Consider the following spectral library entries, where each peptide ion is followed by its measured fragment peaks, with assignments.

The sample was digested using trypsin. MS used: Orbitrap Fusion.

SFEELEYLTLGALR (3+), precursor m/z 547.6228
• 136.075 — 240 immonium Y
• 173.414 — 30
• 173.425 — 135
• 175.118 — 76 y1
• 187.144 — 114 internal LT-CO
• 197.128 — 29 internal LT-H2O
• 207.113 — 481 a2
• 215.139 — 83 internal LT
• 235.107 — 122 b2
• 243.134 — 60 internal EL
• 249.159 — 30
• 259.092 — 55 internal EE
• 265.177 — 55 y5++
• 271.175 — 34 y2-NH3
• 277.118 — 31 internal FE
• 288.202 — 35 y2
• 354.166 — 59 internal EEL-H2O
• 359.240 — 75 y3
• 360.192 — 42
• 364.150 — 44 b3
• 372.177 — 81 internal EEL
• 399.235 — 30 y4-NH3
• 416.262 — 999 y4
• 475.183 — 40 b4-H2O
• 493.192 — 75 b4
• 500.283 — 32
• 513.272 — 32
• 529.346 — 456 y5
• 588.267 — 64 b5-H2O
• 606.273 — 52 b5
• 630.393 — 768 y6
• 717.305 — 47 b6-H2O
• 725.469 — 58 y7-H2O
• 735.318 — 140 b6
• 743.476 — 94 y7
• 880.369 — 48 b7-H2O
• 888.529 — 82 y8-H2O
• 898.377 — 103 b7
• 906.537 — 78 y8
• 1017.557 — 35
Confidence: firm

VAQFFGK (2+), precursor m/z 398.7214
• 86.096 — 261
• 101.071 — 239 immonium Q
• 120.081 — 280 immonium F
• 129.102 — 338 y1-H2O
• 130.086 — 106 y1-NH3
• 143.118 — 999 a2
• 147.113 — 175 y1
• 171.112 — 507 b2
• 175.119 — 121
• 183.076 — 73
• 186.123 — 139 y2-H2O
• 187.144 — 222
• 200.103 — 268 internal AQ
• 204.134 — 596 y2
• 230.129 — 53
• 231.112 — 53
• 248.139 — 87 internal QF-CO
• 258.124 — 83
• 267.149 — 88
• 276.134 — 105 internal QF
• 290.171 — 81
• 299.171 — 65 b3
• 304.663 — 185
• 347.171 — 269 internal AQF
• 351.203 — 730 y3
• 387.271 — 68
• 406.177 — 56
• 423.202 — 110 internal QFF
• 436.727 — 178
• 480.225 — 53 internal QFFG
• 482.284 — 69
• 498.271 — 657 y4
• 573.334 — 51
• 579.335 — 97
• 608.318 — 248
• 609.304 — 572 y5-NH3
• 626.328 — 393 y5
• 662.328 — 71
• 680.343 — 54 y6-NH3
• 697.366 — 938 y6
Confidence: firm

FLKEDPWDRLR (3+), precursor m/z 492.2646
• 129.102 — 121
• 143.118 — 18
• 157.133 — 15
• 173.423 — 13
• 175.119 — 38 y1
• 222.655 — 40 y3++
• 233.164 — 204 a2
• 242.186 — 14 internal LK
• 261.160 — 28 b2
• 368.229 — 23
• 373.171 — 75 internal KED
• 399.871 — 40
• 405.547 — 52 y9+++
• 412.728 — 18 y6-H2O++
• 413.222 — 49 y6-NH3++
• 421.735 — 999 y6++
• 439.734 — 14
• 443.241 — 49 y10+++
• 444.304 — 38 y3
• 479.248 — 74 y7++
• 483.235 — 32
• 486.256 — 28 p-H2O+++
• 518.296 — 14 b4
• 525.309 — 14
• 534.764 — 28 y8-H2O++
• 542.305 — 20 y4-NH3
• 543.770 — 174 y8++
• 561.319 — 22
• 562.319 — 32
• 598.810 — 25 y9-H2O++
• 599.306 — 41 y9-NH3++
• 607.816 — 587 y9++
• 633.322 — 144 b5
• 664.358 — 170 y10++
• 710.387 — 19
• 728.383 — 20 y5-NH3
• 771.329 — 21
• 812.435 — 15
• 825.434 — 16 y6-NH3
• 842.461 — 30 y6
Confidence: good
Next best: FLKEDPWDRIR, speculative

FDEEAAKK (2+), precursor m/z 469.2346
• 110.070 — 380
• 120.080 — 999 immonium F
• 129.101 — 470 y1-H2O
• 130.085 — 125 y1-NH3
• 147.111 — 231 y1
• 149.102 — 91
• 149.126 — 98
• 159.112 — 94
• 175.118 — 213
• 193.096 — 73
• 217.095 — 165
• 235.106 — 330 a2
• 263.100 — 412 b2
• 268.636 — 93
• 275.206 — 119 y2
• 280.138 — 169
• 312.152 — 93
• 329.179 — 129 y6-H2O++
• 395.698 — 103 y7++
• 399.207 — 255
• 405.201 — 155
• 412.856 — 73
• 417.279 — 136 y4
• 422.528 — 160
• 422.862 — 188
• 447.230 — 98
• 451.264 — 150
• 452.247 — 241
• 460.227 — 82 p-H2O++
• 462.713 — 74
• 491.222 — 123
• 536.266 — 122
• 546.318 — 150 y5
• 564.760 — 205
• 582.312 — 145
• 623.295 — 194
• 647.307 — 75
• 657.350 — 98 y6-H2O
• 675.361 — 525 y6
• 790.384 — 561 y7
Confidence: firm

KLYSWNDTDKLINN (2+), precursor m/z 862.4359
• 173.450 — 999
• 228.134 — 238 internal IN
• 230.076 — 243 y2-NH3
• 247.103 — 501 y2
• 360.187 — 145 y3
• 405.248 — 199 b3
• 669.354 — 124
• 673.836 — 215 b11-H2O++
• 678.361 — 169 b5
• 682.845 — 406 b11++
• 725.386 — 249
• 739.387 — 519 b12++
• 748.388 — 204
• 770.712 — 144
• 791.718 — 194
• 792.048 — 195
• 792.395 — 148 b6
• 796.407 — 228 b13++
• 796.910 — 256 b13++ isotope
• 800.418 — 142 y7-NH3
• 805.918 — 135
• 817.427 — 129 y7
• 845.402 — 203
• 853.431 — 125 p-H2O++
• 853.923 — 868 p-NH3++
• 907.434 — 295 b7
• 932.463 — 126 y8
• 1046.511 — 180 y9
• 1073.560 — 145
• 1123.505 — 443 b9
• 1174.620 — 136
• 1232.579 — 139 y10
• 1251.604 — 214 b10
• 1319.636 — 215 y11
• 1320.609 — 156
• 1346.658 — 135 b11-H2O
• 1364.678 — 277 b11
• 1477.774 — 351 b12
• 1482.686 — 128 y12
• 1483.677 — 174 y12 isotope
Confidence: firm